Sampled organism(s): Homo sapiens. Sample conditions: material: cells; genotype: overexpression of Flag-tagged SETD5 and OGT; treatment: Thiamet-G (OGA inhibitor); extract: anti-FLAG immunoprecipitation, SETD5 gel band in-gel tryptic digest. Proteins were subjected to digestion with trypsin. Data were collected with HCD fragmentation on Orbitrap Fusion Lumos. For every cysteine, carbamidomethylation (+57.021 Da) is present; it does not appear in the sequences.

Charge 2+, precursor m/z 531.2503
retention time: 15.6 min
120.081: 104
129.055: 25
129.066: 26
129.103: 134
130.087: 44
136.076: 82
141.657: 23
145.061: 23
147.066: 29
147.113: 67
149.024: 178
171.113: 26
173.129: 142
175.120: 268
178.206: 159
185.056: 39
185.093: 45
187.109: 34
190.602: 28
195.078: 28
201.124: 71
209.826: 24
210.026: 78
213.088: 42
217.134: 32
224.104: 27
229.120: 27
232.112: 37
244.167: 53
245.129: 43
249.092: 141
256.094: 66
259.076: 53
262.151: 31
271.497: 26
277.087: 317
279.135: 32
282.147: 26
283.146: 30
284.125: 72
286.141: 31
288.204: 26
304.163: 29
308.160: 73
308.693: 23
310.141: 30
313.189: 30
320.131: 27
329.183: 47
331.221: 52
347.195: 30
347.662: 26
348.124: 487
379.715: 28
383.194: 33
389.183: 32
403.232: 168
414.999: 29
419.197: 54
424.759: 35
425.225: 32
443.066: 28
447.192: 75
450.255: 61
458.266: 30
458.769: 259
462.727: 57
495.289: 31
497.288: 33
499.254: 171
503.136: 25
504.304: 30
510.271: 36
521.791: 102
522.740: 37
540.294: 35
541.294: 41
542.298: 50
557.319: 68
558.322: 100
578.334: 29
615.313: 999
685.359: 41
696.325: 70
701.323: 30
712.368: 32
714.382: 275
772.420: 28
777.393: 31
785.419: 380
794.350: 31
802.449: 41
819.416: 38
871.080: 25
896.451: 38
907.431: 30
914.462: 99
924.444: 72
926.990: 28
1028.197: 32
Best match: M[Oxidation]EAVPDVER 99%
Modified residues: oxidation on M1
Chemical formula: C43H72N12O17S
Share of listed intensity explained: 52%
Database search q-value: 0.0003
Source protein: (E3-independent) E2 ubiquitin-conjugating enzyme (UBE2O, Q9C0C9)
Location: 879-887
Observed mass: 1060.486 Da
Stretches of unproven order: P5-D6
Assigned peaks:
175.120,y1+
304.163,y2+
403.232,y3+
615.313,y5+
308.160,y5++
714.382,y6+
785.419,y7+
914.462,y8+
277.087,b2+
348.124,b3+
447.192,b4+
896.451,y8-H2O+
213.088,b2-CH4SO+
259.076,b2-H2O+
284.125,b3-CH4SO+
383.194,b4-CH4SO+
249.092,a2+
320.131,a3+
419.197,a4+
499.254,precursor-CH4SO++
522.740,precursor-NH3++
171.113,AV internal
201.124,VE-CO internal
229.120,VE internal